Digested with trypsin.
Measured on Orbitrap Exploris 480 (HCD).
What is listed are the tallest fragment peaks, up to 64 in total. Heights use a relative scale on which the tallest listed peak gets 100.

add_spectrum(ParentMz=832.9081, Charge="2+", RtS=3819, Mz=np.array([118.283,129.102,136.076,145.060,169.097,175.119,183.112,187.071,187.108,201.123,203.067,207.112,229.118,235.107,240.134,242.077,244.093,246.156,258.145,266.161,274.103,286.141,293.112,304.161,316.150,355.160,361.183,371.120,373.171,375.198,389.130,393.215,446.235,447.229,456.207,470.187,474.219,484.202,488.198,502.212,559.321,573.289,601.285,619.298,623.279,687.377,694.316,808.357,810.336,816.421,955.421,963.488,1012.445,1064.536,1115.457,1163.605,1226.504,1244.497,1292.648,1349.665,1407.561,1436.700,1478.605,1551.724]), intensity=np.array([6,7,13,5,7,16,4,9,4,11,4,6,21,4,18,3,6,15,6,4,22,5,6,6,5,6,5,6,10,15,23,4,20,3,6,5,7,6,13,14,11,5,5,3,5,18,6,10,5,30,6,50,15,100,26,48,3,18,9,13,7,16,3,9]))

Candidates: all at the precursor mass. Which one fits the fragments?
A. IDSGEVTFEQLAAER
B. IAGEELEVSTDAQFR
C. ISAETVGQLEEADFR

A, sequence IDSGEVTFEQLAAER.

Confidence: 99%
Fragment ions: [(1064.536, "y9"), (963.488, "y8"), (1163.605, "y10"), (816.421, "y7"), (389.130, "int(DSGE)"), (274.103, "int(SGE)"), (229.118, "b2"), (446.235, "y4"), (687.377, "y6"), (175.119, "y1"), (1436.700, "y13"), (375.198, "y3"), (502.212, "b5"), (1349.665, "y12"), (201.123, "a2"), (559.321, "y5"), (373.171, "b4"), (1551.724, "y14"), (1292.648, "y11"), (187.071, "int(GE)"), (474.219, "a5"), (355.160, "b4-H2O"), (484.202, "b5-H2O"), (304.161, "y2"), (145.060, "int(SG)"), (316.150, "b3"), (601.285, "b6"), (286.141, "int(GEV)"), (573.289, "a6"), (203.067, "int(DS)")]